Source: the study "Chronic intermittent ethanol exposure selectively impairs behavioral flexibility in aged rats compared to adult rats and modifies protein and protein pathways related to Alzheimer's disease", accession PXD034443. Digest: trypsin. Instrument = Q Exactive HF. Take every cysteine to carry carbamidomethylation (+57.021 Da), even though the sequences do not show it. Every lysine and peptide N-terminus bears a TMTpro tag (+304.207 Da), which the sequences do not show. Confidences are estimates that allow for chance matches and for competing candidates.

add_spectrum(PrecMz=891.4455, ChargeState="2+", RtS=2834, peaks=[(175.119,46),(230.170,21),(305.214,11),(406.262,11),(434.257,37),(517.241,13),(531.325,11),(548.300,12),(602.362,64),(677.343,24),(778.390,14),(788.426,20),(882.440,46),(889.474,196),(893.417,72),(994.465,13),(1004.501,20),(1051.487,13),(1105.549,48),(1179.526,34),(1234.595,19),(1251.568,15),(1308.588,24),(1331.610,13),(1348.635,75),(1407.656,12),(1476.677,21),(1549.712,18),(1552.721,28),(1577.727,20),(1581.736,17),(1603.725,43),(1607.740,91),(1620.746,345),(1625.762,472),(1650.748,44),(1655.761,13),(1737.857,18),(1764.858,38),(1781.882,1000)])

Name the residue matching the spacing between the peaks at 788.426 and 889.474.
A residue mass of 101.048, that of threonine (T), matches the observed gap of 101.048.

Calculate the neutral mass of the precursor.
The expression (m/z − 1.00728) × 2 evaluates to 1780.876 Da.

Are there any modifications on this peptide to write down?
None.

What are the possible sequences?
ENETDTGEAGVSLR
Match probability: 99%

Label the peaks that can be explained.
175.119 (y1+), 305.214 (whole tag), 406.262 (a1+), 434.257 (b1+), 531.325 (y5+), 548.300 (b2+), 602.362 (y6+), 677.343 (b3+), 778.390 (b4+), 788.426 (y8+), 882.440 (precursor-H2O++), 889.474 (y9+), 893.417 (b5+), 994.465 (b6+), 1004.501 (y10+), 1051.487 (b7+), 1105.549 (y11+), 1234.595 (y12+), 1251.568 (b9+), 1308.588 (b10+), 1331.610 (y13-NH3+), 1348.635 (y13+), 1407.656 (b11+), 1476.677 (b12-H2O+), 1781.882 (precursor+)

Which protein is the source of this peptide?
Centrosomal protein 170 (Cep170, A0A0G2K315), residues 670 to 683 (not unique: other genes encoding it, 1).

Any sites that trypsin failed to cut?
None present.

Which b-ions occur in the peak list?
b1, b2, b3, b4, b5, b6, b7, b9, b10 and b11.

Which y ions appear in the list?
y1, y5, y6, y8, y9, y10, y11, y12 and y13.